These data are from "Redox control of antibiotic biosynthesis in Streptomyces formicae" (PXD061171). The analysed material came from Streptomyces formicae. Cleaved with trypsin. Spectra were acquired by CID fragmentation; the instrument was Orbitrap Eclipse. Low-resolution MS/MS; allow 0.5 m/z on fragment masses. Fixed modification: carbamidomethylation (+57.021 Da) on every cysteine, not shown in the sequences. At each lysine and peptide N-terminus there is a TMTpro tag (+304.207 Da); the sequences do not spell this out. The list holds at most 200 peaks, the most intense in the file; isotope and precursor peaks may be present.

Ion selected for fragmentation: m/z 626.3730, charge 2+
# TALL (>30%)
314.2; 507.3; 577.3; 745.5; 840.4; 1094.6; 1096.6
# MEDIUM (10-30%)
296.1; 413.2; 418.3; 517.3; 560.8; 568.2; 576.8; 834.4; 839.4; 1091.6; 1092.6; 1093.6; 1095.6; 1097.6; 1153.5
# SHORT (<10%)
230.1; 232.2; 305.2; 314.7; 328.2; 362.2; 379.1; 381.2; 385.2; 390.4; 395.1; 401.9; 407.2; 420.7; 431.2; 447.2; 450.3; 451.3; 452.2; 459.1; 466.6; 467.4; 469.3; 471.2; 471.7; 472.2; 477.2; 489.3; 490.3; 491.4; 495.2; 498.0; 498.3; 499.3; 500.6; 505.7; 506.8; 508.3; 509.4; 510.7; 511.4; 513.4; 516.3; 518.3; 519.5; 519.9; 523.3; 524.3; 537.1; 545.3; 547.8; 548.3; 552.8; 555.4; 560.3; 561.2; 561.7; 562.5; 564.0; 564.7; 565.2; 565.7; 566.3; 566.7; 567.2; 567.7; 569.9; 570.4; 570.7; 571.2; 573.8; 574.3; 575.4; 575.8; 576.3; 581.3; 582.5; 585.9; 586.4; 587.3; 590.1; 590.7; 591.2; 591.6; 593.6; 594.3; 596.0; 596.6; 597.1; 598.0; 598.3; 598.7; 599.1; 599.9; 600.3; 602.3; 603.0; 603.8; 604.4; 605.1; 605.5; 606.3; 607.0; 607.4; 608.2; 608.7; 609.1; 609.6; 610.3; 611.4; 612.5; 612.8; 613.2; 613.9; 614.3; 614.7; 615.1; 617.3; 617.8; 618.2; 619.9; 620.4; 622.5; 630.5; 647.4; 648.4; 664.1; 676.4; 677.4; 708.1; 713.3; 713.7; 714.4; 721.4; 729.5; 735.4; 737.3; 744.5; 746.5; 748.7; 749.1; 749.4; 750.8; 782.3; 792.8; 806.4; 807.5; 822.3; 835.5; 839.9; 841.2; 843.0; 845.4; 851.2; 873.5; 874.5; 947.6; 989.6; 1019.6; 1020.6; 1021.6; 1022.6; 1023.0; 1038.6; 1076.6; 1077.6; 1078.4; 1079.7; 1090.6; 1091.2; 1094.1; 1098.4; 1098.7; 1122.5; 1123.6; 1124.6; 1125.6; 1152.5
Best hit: LVLDQFGR
Confidence in the match: secure, 99%
Mods: only the fixed ones; Precursor mass error: +0.5 ppm; Intensity explained: 30%; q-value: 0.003; Measured neutral mass: 1250.731 Da; Specificity: one end was not made by the enzyme; Order not shown by the fragments: none
Peak assignments:
507.3,y4
735.4,y6
834.4,y7
418.3,b1
517.3,b2
630.5,b3
745.5,b4
873.5,b5
1020.6,b6
1077.6,b7
362.2,y3-NH3
612.5,b3-H2O
390.4,a1
489.3,y4-H2O or a2
617.3,precursor-H2O++
508.3,y4 13C
518.3,b2 13C
746.5,b4 13C
835.5,y7 13C
874.5,b5 13C
1021.6,b6 13C
1078.4,b7 13C